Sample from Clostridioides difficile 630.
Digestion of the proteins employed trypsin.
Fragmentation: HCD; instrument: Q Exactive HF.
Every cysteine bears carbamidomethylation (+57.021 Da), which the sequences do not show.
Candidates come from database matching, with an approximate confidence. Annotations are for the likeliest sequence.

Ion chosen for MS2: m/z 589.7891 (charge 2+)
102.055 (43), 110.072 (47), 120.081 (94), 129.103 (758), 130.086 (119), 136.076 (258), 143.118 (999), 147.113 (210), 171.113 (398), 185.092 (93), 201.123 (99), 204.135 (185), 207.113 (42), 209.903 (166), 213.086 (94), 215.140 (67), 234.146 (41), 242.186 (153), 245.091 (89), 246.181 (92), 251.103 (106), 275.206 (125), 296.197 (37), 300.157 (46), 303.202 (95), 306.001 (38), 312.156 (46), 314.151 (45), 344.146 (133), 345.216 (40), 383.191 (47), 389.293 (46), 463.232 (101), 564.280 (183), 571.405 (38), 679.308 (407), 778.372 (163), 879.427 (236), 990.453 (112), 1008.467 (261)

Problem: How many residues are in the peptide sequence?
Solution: It contains 11 residues.

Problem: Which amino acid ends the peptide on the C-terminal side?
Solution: Lysine, K.

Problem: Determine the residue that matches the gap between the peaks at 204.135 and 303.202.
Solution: The distance between the peaks is 99.067, which fits the residue mass of valine (V), 99.068.

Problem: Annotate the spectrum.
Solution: 147.113 is y_1 +K | 204.135 is y_2 +G | 303.202 is y_3 +V | 463.232 is y_4 +C | 564.280 is y_5 +T | 679.308 is y_6 +D | 778.372 is y_7 +V | 879.427 is y_8 +T | 1008.467 is y_9 +E | 171.113 is b_2 +AV | 300.157 is b_3 +E | 129.103 is y_1-18 | 130.086 is y_1-17 | 990.453 is y_9-18 | 383.191 is b_4-18 | 143.118 is a_2 | 201.123 is internal TV | 102.055 is Imm-E

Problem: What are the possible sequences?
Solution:
#1 AVETVDTCVGK, very strong, 99%

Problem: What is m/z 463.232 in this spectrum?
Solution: The ion observed at m/z 463.232 is y_4. It represents the last 4 residues (CVGK), charge 1+.